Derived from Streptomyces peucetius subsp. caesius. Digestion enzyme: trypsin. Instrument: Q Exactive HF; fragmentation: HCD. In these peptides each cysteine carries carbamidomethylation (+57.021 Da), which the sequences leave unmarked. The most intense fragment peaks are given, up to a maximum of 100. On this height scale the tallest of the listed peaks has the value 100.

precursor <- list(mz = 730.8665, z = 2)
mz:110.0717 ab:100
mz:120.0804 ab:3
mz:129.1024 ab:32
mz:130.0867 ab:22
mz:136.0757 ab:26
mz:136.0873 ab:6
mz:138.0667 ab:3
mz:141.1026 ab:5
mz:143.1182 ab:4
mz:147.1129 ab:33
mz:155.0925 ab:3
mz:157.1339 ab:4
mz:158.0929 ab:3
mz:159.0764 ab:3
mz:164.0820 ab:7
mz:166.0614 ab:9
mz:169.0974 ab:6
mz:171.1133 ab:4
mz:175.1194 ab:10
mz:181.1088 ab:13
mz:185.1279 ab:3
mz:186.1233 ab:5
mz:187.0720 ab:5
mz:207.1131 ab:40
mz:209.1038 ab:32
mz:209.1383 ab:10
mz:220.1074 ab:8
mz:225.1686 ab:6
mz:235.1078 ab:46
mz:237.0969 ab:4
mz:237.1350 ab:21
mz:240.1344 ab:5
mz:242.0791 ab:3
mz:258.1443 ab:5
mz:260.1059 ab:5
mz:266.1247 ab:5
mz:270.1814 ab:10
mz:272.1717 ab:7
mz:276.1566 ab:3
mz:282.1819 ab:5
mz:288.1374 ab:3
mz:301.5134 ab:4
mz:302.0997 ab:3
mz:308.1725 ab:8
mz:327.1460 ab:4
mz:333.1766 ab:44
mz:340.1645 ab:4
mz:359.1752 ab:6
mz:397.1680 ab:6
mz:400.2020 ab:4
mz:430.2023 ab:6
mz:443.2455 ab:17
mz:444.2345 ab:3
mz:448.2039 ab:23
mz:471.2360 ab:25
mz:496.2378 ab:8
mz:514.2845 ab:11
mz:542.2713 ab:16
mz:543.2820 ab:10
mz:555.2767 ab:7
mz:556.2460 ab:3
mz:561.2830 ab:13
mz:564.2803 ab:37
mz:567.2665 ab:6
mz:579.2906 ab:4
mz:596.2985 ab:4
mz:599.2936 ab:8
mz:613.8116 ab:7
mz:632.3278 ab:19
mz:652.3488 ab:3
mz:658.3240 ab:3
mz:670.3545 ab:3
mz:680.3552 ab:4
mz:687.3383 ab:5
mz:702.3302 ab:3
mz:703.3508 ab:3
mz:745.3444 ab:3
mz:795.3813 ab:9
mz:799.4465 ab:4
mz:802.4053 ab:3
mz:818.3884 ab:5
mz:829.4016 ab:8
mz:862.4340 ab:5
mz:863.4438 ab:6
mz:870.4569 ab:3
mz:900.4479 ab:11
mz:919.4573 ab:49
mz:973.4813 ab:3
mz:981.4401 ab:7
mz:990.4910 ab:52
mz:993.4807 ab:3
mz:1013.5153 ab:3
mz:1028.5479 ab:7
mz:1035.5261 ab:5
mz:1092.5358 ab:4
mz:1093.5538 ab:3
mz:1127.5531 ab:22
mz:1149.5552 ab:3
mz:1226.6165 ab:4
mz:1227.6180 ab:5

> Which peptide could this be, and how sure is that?
AYVHAGMVALDGEK
How sure: 0.99

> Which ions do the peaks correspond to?
mz,ion
110.0717,imm H
990.4910,y10
919.4573,y9
235.1078,b2
333.1766,y3
207.1131,a2
564.2803,y11++
147.1129,y1
209.1038,int. HA
129.1024,y1-H2O
136.0757,imm Y
471.2360,b4
448.2039,y4
130.0867,y1-NH3
1127.5531,y11
237.1350,int. VH
632.3278,y6
542.2713,b5
181.1088,int. HA-CO
561.2830,y5
900.4479,b9
209.1383,int. VH-CO
543.2820,y5-H2O
829.4016,b8
308.1725,int. VHA
599.2936,b6
613.8116,y12++
555.2767,y11-H2O++
359.1752,int. AGMV
397.1680,int. HAGM
863.4438,y8 isotope
862.4340,y8
266.1247,int. HAG
260.1059,int. AGM
1227.6180,y12 isotope
258.1443,y2-H2O
187.0720,int. GE
157.1339,int. AL-CO
143.1182,int. VA-CO
1226.6165,y12
171.1133,int. VA
302.0997,int. DGE
185.1279,int. AL
276.1566,y2
288.1374,int. GMV
159.0764,int. GE-CO
1013.5153,b10

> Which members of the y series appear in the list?
y1, y2, y3, y4, y5, y6, y8, y9, y10, y11 and y12.

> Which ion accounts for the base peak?
The peak at m/z 110.0717 is the ion imm H, which here means the immonium ion of histidine.

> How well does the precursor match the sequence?
The calculated m/z comes out at 730.8638, for an error of +3.8 ppm.